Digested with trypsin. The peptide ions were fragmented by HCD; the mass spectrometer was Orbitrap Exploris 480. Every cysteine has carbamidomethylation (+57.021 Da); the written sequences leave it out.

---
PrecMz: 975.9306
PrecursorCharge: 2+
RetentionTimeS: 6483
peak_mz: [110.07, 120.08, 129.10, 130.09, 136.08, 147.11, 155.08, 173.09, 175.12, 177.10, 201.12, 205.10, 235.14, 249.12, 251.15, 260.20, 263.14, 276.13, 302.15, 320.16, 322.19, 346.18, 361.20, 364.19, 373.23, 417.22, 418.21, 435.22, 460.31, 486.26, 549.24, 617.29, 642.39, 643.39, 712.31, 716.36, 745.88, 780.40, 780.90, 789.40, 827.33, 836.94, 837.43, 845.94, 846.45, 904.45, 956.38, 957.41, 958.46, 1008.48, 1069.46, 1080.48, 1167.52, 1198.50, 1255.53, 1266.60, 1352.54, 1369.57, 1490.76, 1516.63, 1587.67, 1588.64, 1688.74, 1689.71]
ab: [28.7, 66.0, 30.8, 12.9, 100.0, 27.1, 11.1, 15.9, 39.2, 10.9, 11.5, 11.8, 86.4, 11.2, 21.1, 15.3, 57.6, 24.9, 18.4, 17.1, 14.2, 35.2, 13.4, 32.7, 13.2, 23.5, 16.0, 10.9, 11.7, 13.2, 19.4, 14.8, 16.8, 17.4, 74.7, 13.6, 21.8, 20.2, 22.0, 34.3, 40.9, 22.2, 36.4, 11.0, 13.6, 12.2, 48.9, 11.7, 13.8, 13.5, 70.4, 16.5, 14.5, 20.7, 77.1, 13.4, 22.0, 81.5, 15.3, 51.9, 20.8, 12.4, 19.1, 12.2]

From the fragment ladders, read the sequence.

Precursor m/z 975.9306, charge 2+, neutral mass 1949.847 Da.

Stepping through the y ions from the C-terminus, beginning from water plus a proton (19.018):
y1 175.12: +156.10 = R
y3 418.21: +243.09 = a gap consistent with D + Q, or E + N, or G + W
y4 549.24: +131.03 = M
y5 712.31: +163.07 = Y
y6 827.33: +115.02 = D
y7 956.38: +129.05 = E
y8 1069.46: +113.08 = L/I
y9 1198.50: +129.04 = E
y10 1255.53: +57.03 = G
y11 1369.57: +114.04 = N
y12 1516.63: +147.06 = F
y13 1587.67: +71.04 = A
Going from the last y ion to the whole peptide (MH+): 363.18 = a stretch that the mass alone does not identify

Series: b; read from: N-terminus; start: a proton (1.007):
b2 263.14: +262.13 = a gap consistent with V + Y
b3 364.19: +101.05 = T
b4 435.22: +71.03 = A

The steps fix {262.13}TAFNGELEDYM{243.09}R, where a mass stands for residues that they leave open. I and L are not distinguished.

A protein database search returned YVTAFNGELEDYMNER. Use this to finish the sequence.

YV weighs 262.132, for the gap of 262.13.
NE weighs 243.086, for the gap of 243.09.
Whole peptide: calculated 1949.847 Da, measured 1949.847.

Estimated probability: 99%
Annotated peaks:
* 120.08 = imm F
* 136.08 = imm Y
* 155.08 = internal TA-18
* 173.09 = internal TA
* 175.12 = y_1
* 201.12 = internal VT
* 235.14 = a_2
* 263.14 = b_2
* 302.15 = internal TAF-18
* 320.16 = internal TAF
* 346.18 = b_3-18
* 364.19 = b_3
* 417.22 = b_4-18
* 418.21 = y_3
* 435.22 = b_4
* 549.24 = y_4
* 712.31 = y_5
* 827.33 = y_6
* 956.38 = y_7
* 1069.46 = y_8
* 1198.50 = y_9
* 1255.53 = y_10
* 1352.54 = y_11-17
* 1369.57 = y_11
* 1516.63 = y_12
* 1587.67 = y_13
* 1688.74 = y_14